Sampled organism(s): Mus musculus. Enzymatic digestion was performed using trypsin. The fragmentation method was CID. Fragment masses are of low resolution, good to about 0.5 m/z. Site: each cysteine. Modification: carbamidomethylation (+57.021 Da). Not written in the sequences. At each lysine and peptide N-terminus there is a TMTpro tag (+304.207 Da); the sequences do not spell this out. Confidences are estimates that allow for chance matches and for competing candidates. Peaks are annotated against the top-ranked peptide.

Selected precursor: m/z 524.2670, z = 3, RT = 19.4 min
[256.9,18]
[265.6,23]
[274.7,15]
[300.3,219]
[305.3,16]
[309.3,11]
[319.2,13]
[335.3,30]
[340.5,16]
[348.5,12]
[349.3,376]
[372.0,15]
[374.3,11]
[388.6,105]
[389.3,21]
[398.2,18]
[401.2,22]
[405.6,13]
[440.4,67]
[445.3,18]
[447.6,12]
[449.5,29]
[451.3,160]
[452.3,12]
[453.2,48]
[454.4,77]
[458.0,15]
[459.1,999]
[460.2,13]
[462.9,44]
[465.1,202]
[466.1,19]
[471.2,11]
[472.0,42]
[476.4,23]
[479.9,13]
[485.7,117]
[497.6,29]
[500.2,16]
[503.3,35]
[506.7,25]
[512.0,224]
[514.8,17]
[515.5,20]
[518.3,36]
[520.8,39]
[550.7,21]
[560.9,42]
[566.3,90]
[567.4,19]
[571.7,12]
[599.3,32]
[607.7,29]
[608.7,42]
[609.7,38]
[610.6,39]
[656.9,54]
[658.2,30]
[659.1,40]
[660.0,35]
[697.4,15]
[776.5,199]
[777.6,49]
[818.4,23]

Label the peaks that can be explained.
- 451.3: y1 +K
- 566.3: y2 +D
- 776.5: y4 +PL
- 388.6: y4(2+)
- 503.3: b5(2+)
- 560.9: b6(2+) +D
- 349.3: b3-H3PO4(2+)
- 454.4: b5-H3PO4(2+)
- 512.0: b6-H3PO4(2+)
- 452.3: y1 M+1
- 567.4: y2 M+1
- 777.6: y4 M+1

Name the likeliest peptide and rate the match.
S[Phospho]RS[Phospho]PLDK
Est. probability: 0.98

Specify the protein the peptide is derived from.
RNA-binding protein 15 (Rbm15, Q0VBL3), residues 256 to 262.

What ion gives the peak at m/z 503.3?
Peak m/z 503.3 -> b5(2+): the first 5 residues (SRSPL), charge 2+.

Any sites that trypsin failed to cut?
Total missed: 1 (after R2).